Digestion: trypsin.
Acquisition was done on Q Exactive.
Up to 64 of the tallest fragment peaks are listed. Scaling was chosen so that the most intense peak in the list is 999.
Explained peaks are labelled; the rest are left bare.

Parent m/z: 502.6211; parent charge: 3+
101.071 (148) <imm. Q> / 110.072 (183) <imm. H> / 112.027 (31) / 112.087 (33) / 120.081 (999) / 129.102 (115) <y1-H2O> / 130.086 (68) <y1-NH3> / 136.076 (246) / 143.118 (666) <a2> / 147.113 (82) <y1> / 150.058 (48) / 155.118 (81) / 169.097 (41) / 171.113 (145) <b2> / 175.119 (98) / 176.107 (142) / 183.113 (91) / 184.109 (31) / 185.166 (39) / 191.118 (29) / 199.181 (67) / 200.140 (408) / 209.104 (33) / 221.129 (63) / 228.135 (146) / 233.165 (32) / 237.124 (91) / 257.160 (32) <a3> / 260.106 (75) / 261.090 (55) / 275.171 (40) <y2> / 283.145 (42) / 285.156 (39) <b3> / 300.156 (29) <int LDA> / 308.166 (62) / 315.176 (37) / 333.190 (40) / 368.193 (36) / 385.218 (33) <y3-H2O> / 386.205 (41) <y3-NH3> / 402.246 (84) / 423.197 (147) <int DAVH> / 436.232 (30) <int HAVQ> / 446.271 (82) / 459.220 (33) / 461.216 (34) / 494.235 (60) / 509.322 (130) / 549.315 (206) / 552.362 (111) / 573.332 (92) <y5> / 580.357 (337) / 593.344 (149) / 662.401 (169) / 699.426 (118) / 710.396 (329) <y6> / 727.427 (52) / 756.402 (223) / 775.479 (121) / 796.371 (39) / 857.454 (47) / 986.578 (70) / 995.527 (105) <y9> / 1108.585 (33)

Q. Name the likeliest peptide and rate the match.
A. AVNLLDAVHAVQQK - near certain
Another precursor seems to contribute: FTYFLASR/2 at m/z 502.76, with y1 at 175.119 | y3 at 333.190 | y4 at 446.271 | y5 at 593.344 | y6 at 756.402 | y7 at 857.454